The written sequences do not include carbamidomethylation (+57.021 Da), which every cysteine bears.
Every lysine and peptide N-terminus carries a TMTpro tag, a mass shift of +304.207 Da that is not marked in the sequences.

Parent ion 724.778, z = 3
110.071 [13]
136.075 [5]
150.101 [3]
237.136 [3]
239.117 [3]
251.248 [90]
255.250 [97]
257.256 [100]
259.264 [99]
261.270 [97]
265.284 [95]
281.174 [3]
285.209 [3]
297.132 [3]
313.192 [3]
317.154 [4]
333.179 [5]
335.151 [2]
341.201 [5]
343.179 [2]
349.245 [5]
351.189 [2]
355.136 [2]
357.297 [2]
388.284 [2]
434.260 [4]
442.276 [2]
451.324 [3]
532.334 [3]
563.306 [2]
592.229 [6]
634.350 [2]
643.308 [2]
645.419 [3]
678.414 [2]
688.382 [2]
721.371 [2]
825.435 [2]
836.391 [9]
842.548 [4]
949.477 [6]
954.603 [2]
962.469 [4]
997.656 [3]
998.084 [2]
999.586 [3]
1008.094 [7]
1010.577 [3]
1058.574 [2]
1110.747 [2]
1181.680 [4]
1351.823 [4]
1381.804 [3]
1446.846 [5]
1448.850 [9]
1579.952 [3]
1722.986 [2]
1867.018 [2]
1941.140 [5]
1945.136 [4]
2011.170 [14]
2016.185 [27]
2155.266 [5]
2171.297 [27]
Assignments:
- 451.324: y1 +K
- 997.656: y3 +NK
- 1110.747: y4 +L
- 434.260: b1 +E
- 563.306: b2 +E
- 721.371: b4 +AS
- 836.391: b5 +D
- 949.477: b6 +L
First choice: EEASDLLLNKK, probability 0.90
Molecular formula: C78[13C]21H169N17[15N]6O29
Cleavages seen: 8 of 10
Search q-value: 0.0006
Measured neutral mass: 2171.312 Da

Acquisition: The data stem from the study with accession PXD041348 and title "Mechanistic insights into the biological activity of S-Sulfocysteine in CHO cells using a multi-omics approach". The sample material stems from Cricetulus griseus. Sample conditions: run type: fraction series; strain: CHO-K1 GS; material: cells; extract: tryptic peptides, high pH reversed-phase fraction; fraction: fraction 3. Proteins were cut into peptides with trypsin. Analysis was carried out on timsTOF Pro.